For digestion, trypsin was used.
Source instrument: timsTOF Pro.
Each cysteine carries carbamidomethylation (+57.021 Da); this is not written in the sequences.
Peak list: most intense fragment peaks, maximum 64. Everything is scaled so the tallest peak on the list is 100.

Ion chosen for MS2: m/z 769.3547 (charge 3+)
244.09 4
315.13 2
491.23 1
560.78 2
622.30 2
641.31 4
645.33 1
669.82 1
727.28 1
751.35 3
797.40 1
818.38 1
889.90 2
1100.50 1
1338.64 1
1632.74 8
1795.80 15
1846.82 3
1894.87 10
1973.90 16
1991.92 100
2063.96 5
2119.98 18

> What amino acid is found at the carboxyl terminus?
Residue: lysine (K).

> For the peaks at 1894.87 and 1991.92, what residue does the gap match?
Gap: 97.05 | Match: proline (P) | Residue mass: 97.05

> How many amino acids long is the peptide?
Length: 19 residues.

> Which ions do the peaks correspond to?
244.09 is b3, 315.13 is b4, 491.23 is internal PVYM, 641.31 is y5, 669.82 is y10++, 751.35 is y11++, 797.40 is y6, 889.90 is y13-NH3++, 1338.64 is y10, 1632.74 is y12, 1795.80 is y13, 1894.87 is y14, 1973.90 is y15-H2O, 1991.92 is y15, 2119.98 is y17

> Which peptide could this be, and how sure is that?
DAGAPVYMYEFQHRPEMHK 99%

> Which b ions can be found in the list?
b3 and b4.

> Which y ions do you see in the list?
y5, y6, y10, y11, y12, y13, y14, y15 and y17.

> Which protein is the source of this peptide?
Carboxylic ester hydrolase (A0A8C7VL57, Oncorhynchus mykiss), residues 516 to 534 (other genes whose proteins hold it: 9).